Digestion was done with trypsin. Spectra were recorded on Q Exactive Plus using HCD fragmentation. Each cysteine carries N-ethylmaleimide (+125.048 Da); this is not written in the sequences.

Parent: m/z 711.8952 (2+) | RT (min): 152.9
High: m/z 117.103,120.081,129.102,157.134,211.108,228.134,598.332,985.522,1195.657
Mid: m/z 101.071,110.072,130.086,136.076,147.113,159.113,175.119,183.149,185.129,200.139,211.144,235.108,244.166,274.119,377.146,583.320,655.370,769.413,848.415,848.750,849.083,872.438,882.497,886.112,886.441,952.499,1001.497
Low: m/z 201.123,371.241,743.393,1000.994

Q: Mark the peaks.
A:
- y1 +K, 147.113
- y2 +P, 244.166
- y6, 743.393
- y7 +E, 872.438
- y8 +L, 985.522
- y10 +PL, 1195.657
- y10^2, 598.332
- b2 +VQ, 228.134
- y1-18, 129.102
- y1-17, 130.086
- b2-17, 211.108
- a2, 200.139
- int. PL-28, 183.149
- int. PL, 211.144
- imm. Q, 101.071

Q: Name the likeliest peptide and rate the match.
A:
1. VQPLLEELEQPK [0.99]

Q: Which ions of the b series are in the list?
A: b2.

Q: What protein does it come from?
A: Disco-interacting protein 2 (DIP2, Q9W0S9), residues 892 to 903.

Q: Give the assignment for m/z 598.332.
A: The peak at m/z 598.332 is the ion y10^2, which here means the last 10 residues (PLLEELEQPK), charge 2+.